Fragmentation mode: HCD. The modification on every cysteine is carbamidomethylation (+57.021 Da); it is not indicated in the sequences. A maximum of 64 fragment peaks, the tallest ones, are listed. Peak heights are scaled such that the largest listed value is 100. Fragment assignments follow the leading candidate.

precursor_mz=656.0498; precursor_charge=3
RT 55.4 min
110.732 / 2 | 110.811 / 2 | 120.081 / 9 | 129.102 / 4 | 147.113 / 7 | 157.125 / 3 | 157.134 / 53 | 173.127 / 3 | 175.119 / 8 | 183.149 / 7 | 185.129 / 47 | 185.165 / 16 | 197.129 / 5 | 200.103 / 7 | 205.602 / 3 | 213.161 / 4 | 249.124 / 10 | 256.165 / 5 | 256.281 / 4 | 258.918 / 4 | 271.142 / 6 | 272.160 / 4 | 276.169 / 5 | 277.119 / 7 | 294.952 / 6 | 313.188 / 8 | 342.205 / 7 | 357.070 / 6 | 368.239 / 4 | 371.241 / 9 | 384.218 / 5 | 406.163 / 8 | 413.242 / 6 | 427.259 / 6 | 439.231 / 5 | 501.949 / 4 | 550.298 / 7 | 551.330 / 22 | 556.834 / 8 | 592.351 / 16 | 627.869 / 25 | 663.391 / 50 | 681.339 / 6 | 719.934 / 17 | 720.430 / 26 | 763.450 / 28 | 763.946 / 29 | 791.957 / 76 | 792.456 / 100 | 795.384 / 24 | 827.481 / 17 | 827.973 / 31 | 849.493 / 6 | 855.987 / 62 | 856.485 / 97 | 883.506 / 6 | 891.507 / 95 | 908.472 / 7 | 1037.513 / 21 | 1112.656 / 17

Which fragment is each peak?
175.12 y1, 371.24 y3, 592.35 y10++, 627.87 y11++, 663.39 y12++, 719.93 y13++, 763.45 y14++, 791.96 y15++, 827.48 y16++, 855.99 y17++, 891.51 y18++, 185.13 b2, 256.17 b3, 313.19 b4, 849.49 y7-NH3, 157.13 a2, 197.13 internal-PV, 200.10 internal-AGA, 272.16 internal-SLA, 120.08 imm F, 720.43 y13++ isotope, 763.95 y14++ isotope, 792.46 y15++ isotope, 856.49 y17++ isotope

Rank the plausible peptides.
ALAGAGSLAAGFLLRPEPVR [0.99]

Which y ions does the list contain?
y1, y3, y10, y11, y12, y13, y14, y15, y16, y17 and y18.

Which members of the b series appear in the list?
b2, b3 and b4.